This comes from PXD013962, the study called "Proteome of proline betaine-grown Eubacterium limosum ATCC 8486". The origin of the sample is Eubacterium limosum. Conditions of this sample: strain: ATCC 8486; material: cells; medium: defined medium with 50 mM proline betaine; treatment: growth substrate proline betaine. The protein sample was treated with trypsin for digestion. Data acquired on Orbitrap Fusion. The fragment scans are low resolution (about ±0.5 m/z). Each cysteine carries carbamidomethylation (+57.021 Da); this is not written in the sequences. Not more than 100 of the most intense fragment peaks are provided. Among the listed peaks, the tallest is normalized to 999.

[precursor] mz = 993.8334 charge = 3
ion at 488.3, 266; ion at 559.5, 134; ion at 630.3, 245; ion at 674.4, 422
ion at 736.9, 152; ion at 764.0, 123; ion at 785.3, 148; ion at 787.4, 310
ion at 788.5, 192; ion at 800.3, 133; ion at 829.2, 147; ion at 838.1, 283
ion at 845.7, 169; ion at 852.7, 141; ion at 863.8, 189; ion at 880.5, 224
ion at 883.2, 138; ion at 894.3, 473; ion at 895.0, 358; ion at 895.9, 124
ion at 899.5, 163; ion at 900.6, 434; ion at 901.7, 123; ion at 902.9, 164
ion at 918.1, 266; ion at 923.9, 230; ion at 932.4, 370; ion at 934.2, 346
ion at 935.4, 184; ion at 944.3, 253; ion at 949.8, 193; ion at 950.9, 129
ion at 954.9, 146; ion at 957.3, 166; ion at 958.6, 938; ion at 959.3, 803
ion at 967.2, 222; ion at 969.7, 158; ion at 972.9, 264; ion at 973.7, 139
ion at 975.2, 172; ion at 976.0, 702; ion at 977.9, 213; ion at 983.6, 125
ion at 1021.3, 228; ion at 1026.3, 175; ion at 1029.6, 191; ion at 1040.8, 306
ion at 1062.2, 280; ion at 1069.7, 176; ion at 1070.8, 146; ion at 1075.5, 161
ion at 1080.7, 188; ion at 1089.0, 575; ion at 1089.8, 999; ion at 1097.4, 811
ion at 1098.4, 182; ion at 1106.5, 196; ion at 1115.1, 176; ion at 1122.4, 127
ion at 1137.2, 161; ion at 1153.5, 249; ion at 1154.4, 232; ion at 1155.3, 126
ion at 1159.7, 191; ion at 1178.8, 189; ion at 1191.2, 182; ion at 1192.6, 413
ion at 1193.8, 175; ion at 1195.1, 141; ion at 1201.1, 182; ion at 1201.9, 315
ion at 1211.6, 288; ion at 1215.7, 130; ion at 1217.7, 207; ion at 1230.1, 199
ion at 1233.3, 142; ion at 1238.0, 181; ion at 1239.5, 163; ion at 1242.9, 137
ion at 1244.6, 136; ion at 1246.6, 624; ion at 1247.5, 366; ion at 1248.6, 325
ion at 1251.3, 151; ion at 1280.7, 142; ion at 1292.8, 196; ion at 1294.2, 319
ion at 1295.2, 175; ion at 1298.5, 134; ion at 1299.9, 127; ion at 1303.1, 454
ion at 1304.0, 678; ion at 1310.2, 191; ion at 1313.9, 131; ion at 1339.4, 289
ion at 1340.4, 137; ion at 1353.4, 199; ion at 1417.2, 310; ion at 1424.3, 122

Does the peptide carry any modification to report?
No, there is none to report.

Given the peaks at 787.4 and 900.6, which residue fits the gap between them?
A gap of 113.2 fits leucine or isoleucine (L/I), residue mass 113.1.

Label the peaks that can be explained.
* 488.3 = y4
* 559.5 = y5
* 674.4 = y6
* 736.9 = b13^2
* 787.4 = y7
* 788.5 = y7 iso1
* 838.1 = b15^2
* 894.3 = b16^2
* 899.5 = b8
* 900.6 = y8
* 901.7 = y8 iso1
* 932.4 = y24^3
* 976.0 = b17^2
* 1029.6 = y9
* 1040.8 = b18^2 or y18^2
* 1089.8 = y19^2
* 1097.4 = b19^2
* 1192.6 = y10
* 1193.8 = y10 iso1
* 1246.6 = b22^2
* 1303.1 = b23^2
* 1417.2 = b25^2

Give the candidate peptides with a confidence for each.
ANIFAERPSEDEISDIYELIDAIVEK
Assignment confidence: almost certain, 99%
Other candidates: none in contention

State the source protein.
Nucleoside triphosphate pyrophosphohydrolase (B2M23_20685, A0AAC9QYY3), residues 46 to 71; the same sequence is also encoded elsewhere (other genes: 1).

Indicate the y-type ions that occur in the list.
y4, y5, y6, y7, y8, y9, y10, y19 and y24.

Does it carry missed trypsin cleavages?
It has none.

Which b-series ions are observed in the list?
b8, b13, b15, b16, b17, b19, b22, b23 and b25.